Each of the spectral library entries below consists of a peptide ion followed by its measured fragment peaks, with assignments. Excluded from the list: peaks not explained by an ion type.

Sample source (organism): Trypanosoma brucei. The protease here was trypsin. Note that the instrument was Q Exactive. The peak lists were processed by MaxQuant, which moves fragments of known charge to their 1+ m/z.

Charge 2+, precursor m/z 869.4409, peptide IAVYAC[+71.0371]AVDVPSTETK
129.103|1691 <y1-H2O>;
136.076|2214 <imm Y>;
147.113|648 <y1>;
157.134|1033 <a2>;
171.114|340 <internal AV>;
185.129|4140 <b2>;
207.113|255 <internal YA-CO>;
235.107|411 <internal YA>;
235.145|638 <internal VY-CO>;
248.161|713 <y2>;
263.140|514 <internal VY>;
284.197|1993 <b3>;
286.139|529 <internal AVD>;
334.178|1153 <internal AVY>;
405.216|1505 <internal AVYA>;
415.184|698 <internal PSTE>;
460.186|323 <internal C[+71.0371]AVD>;
478.251|268 <y4>;
644.326|410 <y6-H2O>;
662.336|9999 <y6>;
761.405|2303 <y7>;
876.433|2549 <y8>;
975.499|1738 <y9>;
1046.540|2585 <y10>;
1220.594|2292 <y11>;
1291.622|1219 <y12>;
1454.673|626 <y13>
Probability correct: 90%

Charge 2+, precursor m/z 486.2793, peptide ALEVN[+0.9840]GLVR
102.055|723 <imm E>;
143.118|314 <internal GL-CO>;
157.134|9999 <a2>;
158.092|266 <y1-NH3>;
171.113|253 <internal GL>;
175.119|2571 <y1>;
185.129|5429 <b2>;
201.124|974 <internal EV-CO>;
211.108|402 <internal EV-H2O>;
215.139|738 <internal LE-CO>;
229.118|237 <internal EV>;
243.134|832 <internal LE>;
257.161|446 <y2-NH3>;
274.188|737 <y2>;
314.171|1836 <b3>;
387.272|293 <y3>;
444.293|4404 <y4>;
542.294|751 <y5-NH3>;
559.321|7245 <y5>;
658.390|5371 <y6>;
769.422|1114 <y7-H2O>;
787.434|6010 <y7>
Probability correct: 99%